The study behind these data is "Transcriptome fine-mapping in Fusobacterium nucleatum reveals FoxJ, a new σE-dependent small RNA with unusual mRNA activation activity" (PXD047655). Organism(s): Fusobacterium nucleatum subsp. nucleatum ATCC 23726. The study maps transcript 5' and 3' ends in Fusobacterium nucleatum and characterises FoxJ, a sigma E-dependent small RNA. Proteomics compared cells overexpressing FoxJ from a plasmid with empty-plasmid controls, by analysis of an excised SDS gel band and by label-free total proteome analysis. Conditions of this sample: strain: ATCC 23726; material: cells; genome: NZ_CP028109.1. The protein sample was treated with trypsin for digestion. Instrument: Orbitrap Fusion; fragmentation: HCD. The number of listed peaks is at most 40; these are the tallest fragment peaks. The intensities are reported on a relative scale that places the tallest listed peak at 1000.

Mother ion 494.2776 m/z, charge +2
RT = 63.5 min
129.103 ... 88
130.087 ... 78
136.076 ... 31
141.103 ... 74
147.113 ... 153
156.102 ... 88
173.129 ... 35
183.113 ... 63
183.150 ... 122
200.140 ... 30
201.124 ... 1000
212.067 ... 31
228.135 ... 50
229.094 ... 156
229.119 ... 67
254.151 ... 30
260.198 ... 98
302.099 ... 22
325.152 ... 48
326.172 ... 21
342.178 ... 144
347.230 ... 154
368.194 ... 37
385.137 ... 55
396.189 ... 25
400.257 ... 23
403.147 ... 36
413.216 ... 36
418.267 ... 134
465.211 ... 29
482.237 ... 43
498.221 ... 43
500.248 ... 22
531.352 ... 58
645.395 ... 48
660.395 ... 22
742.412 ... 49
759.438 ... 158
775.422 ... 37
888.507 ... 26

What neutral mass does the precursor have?
First m/z − 1.00728, then × 2: 986.541 Da.

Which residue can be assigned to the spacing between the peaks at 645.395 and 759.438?
The observed gap, 114.043, agrees with the residue mass of asparagine (N), 114.043.

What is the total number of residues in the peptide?
Peptide length = 9 residues.

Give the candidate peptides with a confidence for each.
DINNLASIK - 99%

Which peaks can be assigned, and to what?
129.103,y1-18
130.087,y1-17
147.113,y1
200.140,IN-28 internal
201.124,a2
228.135,IN internal
229.094,NN internal
229.119,b2
260.198,y2
325.152,b3-18
342.178,INN internal
347.230,y3
400.257,y4-18
413.216,NNLA internal
418.267,y4
531.352,y5
645.395,y6
742.412,y7-17
759.438,y7

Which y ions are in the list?
y1, y2, y3, y4, y5, y6 and y7.